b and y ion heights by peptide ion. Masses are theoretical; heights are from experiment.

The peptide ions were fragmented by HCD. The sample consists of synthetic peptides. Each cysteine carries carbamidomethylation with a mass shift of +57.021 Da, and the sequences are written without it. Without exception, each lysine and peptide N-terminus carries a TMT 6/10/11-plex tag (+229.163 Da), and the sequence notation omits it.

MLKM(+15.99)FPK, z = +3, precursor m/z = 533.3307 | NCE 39
237.168,3% y2^2
361.211,34% b1
376.276,20% y1
416.280,37% b3^2
473.328,100% y2
474.295,12% b2
489.798,7% b4^2
562.849,5% y5^2
563.332,8% b5^2
619.391,6% y6^2
620.397,18% y3
767.432,2% y4
831.553,4% b3
1222.709,11% b6

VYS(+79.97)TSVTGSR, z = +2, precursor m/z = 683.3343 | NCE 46
175.119,100% y1
262.151,12% y2
319.172,21% y3
329.239,100% b1
420.220,20% y4
492.302,26% b2
519.289,9% y5
606.321,10% y6
707.368,7% y7

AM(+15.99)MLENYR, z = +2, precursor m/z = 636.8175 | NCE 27
175.119,98% y1
301.207,54% b1
338.182,20% y2
448.243,14% b2
452.225,100% y3
579.283,17% b3
581.268,9% y4
692.367,31% b4
694.352,16% y5
821.410,60% b5
825.392,16% y6
935.453,28% b6
972.428,16% y7
1098.516,18% b7